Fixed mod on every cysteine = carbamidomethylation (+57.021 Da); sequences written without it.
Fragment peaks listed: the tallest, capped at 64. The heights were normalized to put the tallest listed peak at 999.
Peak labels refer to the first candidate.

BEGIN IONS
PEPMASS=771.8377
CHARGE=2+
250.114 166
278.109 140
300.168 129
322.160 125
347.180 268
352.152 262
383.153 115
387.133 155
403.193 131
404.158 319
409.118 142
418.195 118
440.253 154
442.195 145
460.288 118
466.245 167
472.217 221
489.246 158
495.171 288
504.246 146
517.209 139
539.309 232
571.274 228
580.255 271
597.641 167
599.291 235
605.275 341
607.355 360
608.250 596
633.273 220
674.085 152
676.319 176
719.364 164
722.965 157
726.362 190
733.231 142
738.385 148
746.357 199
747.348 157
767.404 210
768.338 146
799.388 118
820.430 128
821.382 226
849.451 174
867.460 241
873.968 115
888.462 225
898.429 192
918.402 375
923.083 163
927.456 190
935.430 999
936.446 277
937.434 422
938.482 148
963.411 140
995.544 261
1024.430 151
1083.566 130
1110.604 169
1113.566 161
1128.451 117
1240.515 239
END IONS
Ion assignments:
489.246	y4
935.430	y8
495.171	b4
608.250	b5
1240.515	b10
472.217	y4-NH3
918.402	y8-NH3
580.255	a5
633.273	int. PGEYW
746.357	int. PGEYWL
ID: NYCGLPGEYWLGN (very likely, 85%)
Modifications: only the fixed ones | Calculated monoisotopic mass: 1541.6609 Da | Precursor mass error: -0.0 ppm | Explained intensity: 27% | Protein: Fibrinogen beta chain (FGB, P02675) | Protein positions: 314-326 | Organism: Homo sapiens | Neutral mass: 1541.661 Da | Order not shown by the fragments: N1-G4, P6-Y9, L11-N13

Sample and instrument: In terms of species, the sample is from Homo sapiens. Tissue ground in liquid nitrogen, lysed in Triton X-100 buffer with protease inhibitors, acetone precipitated, trypsin digested, reduced and alkylated, desalted on Strata X SPE; Khib peptide enrichment for the modification analysis; timsTOF Pro LC-MS/MS. Proteins were proteolysed with trypsin. Instrument = timsTOF Pro. Fragment m/z values are singly charged equivalents where a charge could be assigned, and as recorded otherwise.